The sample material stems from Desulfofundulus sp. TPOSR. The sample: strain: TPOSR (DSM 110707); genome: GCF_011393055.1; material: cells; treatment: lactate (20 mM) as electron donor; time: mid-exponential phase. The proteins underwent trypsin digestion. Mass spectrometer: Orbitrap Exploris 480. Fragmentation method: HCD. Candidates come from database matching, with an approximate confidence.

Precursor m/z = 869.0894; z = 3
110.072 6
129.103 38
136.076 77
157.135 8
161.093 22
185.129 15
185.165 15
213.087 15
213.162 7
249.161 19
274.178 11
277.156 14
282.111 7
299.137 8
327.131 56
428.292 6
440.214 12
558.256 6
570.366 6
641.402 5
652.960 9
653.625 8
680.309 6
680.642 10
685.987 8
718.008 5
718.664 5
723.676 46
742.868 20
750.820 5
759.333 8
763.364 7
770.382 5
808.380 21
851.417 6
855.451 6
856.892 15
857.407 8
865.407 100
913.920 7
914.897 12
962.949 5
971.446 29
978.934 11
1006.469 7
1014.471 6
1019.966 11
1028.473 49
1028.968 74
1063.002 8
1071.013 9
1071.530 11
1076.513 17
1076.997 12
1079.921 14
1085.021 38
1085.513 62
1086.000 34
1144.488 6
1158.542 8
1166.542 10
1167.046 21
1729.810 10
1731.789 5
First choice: VIKSAAANAEHNYDMNPDNLYIAA 0.99
Theoretical neutral mass: 2604.2279 Da | Error: +7.1 ppm | Matched intensity: 64% | Bond coverage: 13 of 23 | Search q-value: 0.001 | Protein match: Large ribosomal subunit protein uL22 (rplV, A0A1M6G8B6) | Position in protein: 50-73 | Neutral mass: 2604.246 Da
Fragment matches:
m/z 110.072: immonium H
m/z 136.076: immonium Y
m/z 157.135: int. IA-CO
m/z 161.093: y2
m/z 185.129: int. IA
m/z 185.165: a2
m/z 213.087: int. PD
m/z 213.162: b2
m/z 249.161: int. LY-CO
m/z 274.178: y3
m/z 277.156: int. LY
m/z 327.131: int. NPD
m/z 428.292: b4
m/z 440.214: int. PDNL
m/z 570.366: b6
m/z 641.402: b7
m/z 742.868: b14(2+)
m/z 808.380: b15(2+)
m/z 856.892: b16-NH3(2+)
m/z 865.407: b16(2+)
m/z 913.920: b17(2+)
m/z 962.949: b18-NH3(2+)
m/z 971.446: b18(2+)
m/z 1019.966: b19-NH3(2+)
m/z 1028.473: b19(2+)
m/z 1028.968: b19(2+) isotope
m/z 1076.513: b20-NH3(2+)
m/z 1085.021: b20(2+)
m/z 1166.542: b21(2+)
m/z 1167.046: b21(2+) isotope
m/z 1729.810: b16